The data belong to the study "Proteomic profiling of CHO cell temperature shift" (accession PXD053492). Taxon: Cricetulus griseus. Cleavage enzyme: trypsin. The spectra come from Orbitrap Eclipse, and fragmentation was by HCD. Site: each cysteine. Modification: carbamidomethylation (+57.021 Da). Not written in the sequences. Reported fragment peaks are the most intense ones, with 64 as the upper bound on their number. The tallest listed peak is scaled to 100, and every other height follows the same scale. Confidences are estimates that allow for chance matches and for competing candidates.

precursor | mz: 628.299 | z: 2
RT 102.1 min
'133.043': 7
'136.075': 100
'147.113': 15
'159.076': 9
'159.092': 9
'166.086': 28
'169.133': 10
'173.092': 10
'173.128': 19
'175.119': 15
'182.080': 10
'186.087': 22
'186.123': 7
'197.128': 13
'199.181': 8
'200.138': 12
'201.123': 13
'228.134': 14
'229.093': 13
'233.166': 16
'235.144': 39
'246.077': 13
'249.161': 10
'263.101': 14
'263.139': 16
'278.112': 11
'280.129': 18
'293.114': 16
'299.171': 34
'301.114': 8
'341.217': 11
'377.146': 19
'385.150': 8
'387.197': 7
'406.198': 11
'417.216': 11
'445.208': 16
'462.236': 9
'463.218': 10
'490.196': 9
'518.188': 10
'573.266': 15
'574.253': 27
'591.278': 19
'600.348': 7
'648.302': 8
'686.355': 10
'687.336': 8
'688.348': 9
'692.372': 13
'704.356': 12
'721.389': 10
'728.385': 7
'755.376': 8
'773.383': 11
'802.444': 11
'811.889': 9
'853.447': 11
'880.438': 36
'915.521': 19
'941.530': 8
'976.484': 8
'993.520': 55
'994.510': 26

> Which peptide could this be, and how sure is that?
{"QGLYELSANNF": 0.99}

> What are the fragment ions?
136.075 [Imm-Y], 299.171 [b3], 166.086 [y1], 574.253 [b5-NH3], 186.087 [b2], 591.278 [b5], 377.146 [y3-NH3], 280.129 [y2], 445.208 [b4-NH3], 573.266 [b5-H2O], 263.101 [y2-NH3], 704.356 [b6], 406.198 [internal LYE], 773.383 [b7-H2O], 686.355 [b6-H2O], 463.218 [internal GLYE], 462.236 [b4], 976.484 [b9], 687.336 [b6-NH3], 648.302 [y6-NH3]

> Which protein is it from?
Thioredoxin domain-containing protein 5 (Txndc5, A0A8C2N4D5), residues 175 to 185; number of other genes with the same peptide: 1.

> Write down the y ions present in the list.
y1 and y2.

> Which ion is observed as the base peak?
What appears at m/z 136.075 is Imm-Y, namely the immonium ion of tyrosine.

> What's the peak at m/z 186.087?
Identity of m/z 186.087: b2 - the first 2 residues (QG), charge 1+.